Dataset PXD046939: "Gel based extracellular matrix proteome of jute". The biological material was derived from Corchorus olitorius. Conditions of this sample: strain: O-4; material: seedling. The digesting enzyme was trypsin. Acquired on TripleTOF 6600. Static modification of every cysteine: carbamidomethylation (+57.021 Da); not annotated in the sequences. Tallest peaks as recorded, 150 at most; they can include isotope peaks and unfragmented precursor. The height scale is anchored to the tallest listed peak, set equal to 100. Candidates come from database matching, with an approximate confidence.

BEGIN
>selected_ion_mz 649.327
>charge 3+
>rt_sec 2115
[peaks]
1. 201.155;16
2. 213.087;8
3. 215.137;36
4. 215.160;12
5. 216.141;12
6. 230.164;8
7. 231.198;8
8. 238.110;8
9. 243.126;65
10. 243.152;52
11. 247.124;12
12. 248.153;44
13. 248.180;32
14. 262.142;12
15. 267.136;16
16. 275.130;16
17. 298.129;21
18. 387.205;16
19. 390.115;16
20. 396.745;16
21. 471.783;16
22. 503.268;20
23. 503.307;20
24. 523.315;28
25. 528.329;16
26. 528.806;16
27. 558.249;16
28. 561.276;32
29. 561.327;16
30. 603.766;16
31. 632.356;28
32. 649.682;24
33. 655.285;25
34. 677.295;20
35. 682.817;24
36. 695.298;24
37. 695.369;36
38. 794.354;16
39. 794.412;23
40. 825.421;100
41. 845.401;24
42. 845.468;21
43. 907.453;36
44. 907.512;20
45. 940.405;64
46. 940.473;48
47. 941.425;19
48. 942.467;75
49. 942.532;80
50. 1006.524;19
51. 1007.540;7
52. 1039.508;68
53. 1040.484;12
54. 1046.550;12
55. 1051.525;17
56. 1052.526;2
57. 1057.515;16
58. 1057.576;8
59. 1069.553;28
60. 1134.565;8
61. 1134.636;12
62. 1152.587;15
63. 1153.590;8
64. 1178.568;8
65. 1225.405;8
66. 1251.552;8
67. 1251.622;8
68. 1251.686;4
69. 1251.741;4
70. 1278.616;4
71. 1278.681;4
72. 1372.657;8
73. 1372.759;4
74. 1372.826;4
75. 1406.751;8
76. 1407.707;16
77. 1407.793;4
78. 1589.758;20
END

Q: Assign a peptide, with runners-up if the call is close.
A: SGYIHHVLVDGLEYDTK, probability 99%

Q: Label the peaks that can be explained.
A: 248.153 = y2, 558.249 = b5, 561.276 = b10++, 655.285 = y5, 677.295 = b6-H2O, 695.298 = b6, 794.412 = b7, 825.421 = y7, 907.453 = b8, 940.405 = y8, 1006.524 = b9, 1007.540 = b9 isotope, 1039.508 = y9, 1134.565 = y10-H2O, 1152.587 = y10, 1153.590 = y10 isotope, 1178.568 = b11, 1251.622 = y11

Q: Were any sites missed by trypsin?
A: Count: 0.